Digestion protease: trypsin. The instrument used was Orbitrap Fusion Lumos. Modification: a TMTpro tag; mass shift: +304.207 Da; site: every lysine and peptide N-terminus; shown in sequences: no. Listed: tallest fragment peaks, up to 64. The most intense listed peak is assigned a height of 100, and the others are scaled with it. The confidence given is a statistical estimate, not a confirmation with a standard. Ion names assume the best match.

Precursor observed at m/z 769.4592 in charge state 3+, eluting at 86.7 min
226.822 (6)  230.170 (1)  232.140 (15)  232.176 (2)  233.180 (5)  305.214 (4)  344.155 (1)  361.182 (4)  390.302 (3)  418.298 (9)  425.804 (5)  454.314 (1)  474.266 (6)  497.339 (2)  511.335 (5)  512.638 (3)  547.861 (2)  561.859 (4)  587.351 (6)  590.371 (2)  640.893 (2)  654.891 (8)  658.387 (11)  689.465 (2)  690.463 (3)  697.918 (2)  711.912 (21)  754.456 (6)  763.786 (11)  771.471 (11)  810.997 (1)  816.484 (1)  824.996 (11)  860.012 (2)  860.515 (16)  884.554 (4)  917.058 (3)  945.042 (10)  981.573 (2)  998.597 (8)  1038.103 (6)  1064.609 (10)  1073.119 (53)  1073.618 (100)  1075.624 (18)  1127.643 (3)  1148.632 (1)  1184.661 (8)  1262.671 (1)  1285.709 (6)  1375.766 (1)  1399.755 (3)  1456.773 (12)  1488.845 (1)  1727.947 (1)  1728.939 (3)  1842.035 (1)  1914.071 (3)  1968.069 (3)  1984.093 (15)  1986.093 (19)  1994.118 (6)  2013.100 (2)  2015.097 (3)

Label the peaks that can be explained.
y2 = 232.140, y3 = 361.182, y4 = 474.266, y5 = 587.351, y6 = 658.387, y7 = 771.471, y8 = 884.554, y9 = 998.597, y10 = 1127.643, y11 = 1184.661, y12 = 1285.709, y13 = 1399.755, y14 = 1456.773, y15++ = 945.042, b1 = 418.298, b2++ = 425.804, b3++ = 454.314, b4++ = 511.335, b5++ = 561.859, b6++ = 590.371, b7++ = 654.891, b8++ = 711.912, b10++ = 824.996, b11++ = 860.515, b12++ = 917.058, y3-NH3 = 344.155, y9-NH3 = 981.573, b10-NH3++ = 816.484, a1 = 390.302, p-NH3+++ = 763.786, tag ion = 305.214

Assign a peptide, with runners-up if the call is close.
LKGNTGENLLALLEGR (confidence 99%)

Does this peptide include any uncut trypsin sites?
Missed cleavage count: 1; located after K2.

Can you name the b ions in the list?
b1, b2, b3, b4, b5, b6, b7, b8, b10, b11 and b12.